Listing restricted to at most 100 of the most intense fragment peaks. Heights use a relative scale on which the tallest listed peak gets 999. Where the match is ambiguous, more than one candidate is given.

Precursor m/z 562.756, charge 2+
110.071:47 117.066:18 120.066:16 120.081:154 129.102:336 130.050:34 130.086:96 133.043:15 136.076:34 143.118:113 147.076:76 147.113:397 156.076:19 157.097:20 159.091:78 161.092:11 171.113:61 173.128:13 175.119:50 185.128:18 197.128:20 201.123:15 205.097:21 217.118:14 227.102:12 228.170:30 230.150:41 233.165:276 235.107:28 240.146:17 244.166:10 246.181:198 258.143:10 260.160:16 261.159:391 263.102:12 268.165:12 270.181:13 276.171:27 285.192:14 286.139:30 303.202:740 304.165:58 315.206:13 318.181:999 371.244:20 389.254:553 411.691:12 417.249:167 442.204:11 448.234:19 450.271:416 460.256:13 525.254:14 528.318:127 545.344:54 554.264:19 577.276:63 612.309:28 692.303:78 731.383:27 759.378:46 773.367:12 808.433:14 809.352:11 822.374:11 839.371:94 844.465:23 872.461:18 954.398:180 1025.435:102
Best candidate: VADFDEC[Carbamidomethyl]IR 0.90
PTMs: carbamidomethylation on C7
Chemical formula: C47H73N13O17S
Calculated mass: 1123.4968 Da
Bonds covered: 7 of 8
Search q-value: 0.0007
Protein match: Mitochondrial import receptor subunit TOM70 (TOMM70, Q08E34)
Protein's organism: Bos taurus
Order not fixed by the main ion series: C7-I8
Labelled peaks:
120.081  immonium F
133.043  immonium C(cam)
143.118  a2
171.113  b2
175.119  y1
258.143  a3
286.139  b3
448.234  y3
577.276  y4
692.303  y5
839.371  y6
954.398  y7
1025.435  y8

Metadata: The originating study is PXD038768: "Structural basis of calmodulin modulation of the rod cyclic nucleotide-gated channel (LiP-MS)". The sample was obtained from Bos taurus. Experimental condition: material: rod outer segment membranes. Digested with trypsin. Spectra from Orbitrap Exploris 480, fragmentation method HCD.